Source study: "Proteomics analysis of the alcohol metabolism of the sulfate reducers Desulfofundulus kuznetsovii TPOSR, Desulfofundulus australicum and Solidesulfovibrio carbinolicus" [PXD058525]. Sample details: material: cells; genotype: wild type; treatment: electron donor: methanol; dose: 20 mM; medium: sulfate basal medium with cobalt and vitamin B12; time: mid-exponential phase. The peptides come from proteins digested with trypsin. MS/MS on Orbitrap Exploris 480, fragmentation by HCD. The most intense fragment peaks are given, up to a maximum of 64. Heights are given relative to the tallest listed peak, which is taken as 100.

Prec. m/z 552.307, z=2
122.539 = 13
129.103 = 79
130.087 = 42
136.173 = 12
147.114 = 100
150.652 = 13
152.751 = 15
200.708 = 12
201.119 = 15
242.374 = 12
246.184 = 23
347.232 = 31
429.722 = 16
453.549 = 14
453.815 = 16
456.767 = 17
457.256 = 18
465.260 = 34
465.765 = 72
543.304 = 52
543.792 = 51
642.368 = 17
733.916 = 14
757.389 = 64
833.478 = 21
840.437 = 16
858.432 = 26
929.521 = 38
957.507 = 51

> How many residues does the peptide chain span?
A total of 9 residues.

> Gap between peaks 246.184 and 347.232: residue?
For a gap of 101.048, the match is threonine (T), with residue mass 101.048.

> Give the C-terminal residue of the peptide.
Lysine (K).

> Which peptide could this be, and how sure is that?
KLREDDTVK
Probability: 0.98

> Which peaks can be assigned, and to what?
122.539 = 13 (unknown)
129.103 = 79 (y1-H2O+)
130.087 = 42 (y1-NH3+)
136.173 = 12 (unknown)
147.114 = 100 (y1+)
150.652 = 13 (unknown)
152.751 = 15 (unknown)
200.708 = 12 (unknown)
201.119 = 15 (unknown)
242.374 = 12 (unknown)
246.184 = 23 (y2+)
347.232 = 31 (y3+)
429.722 = 16 (b7++)
453.549 = 14 (unknown)
453.815 = 16 (unknown)
456.767 = 17 (unknown)
457.256 = 18 (unknown)
465.260 = 34 (unknown)
465.765 = 72 (unknown)
543.304 = 52 (precursor-H2O++)
543.792 = 51 (precursor-NH3++)
642.368 = 17 (b5+)
733.916 = 14 (unknown)
757.389 = 64 (b6+)
833.478 = 21 (unknown)
840.437 = 16 (unknown)
858.432 = 26 (b7+)
929.521 = 38 (unknown)
957.507 = 51 (b8+)

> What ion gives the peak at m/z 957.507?
Ion: b8+. m/z: 957.507. Corresponds to the first 8 residues (KLREDDTV), charge 1+.

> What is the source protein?
Signal peptide peptidase SppA (sppA, A0A4P6HI07, Solidesulfovibrio carbinolicus), residues 76 to 84.

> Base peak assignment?
The ion y1+ gives the peak at m/z 147.114; it corresponds to the last residue (K), charge 1+.

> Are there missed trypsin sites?
2 left uncut: after K1 and R3.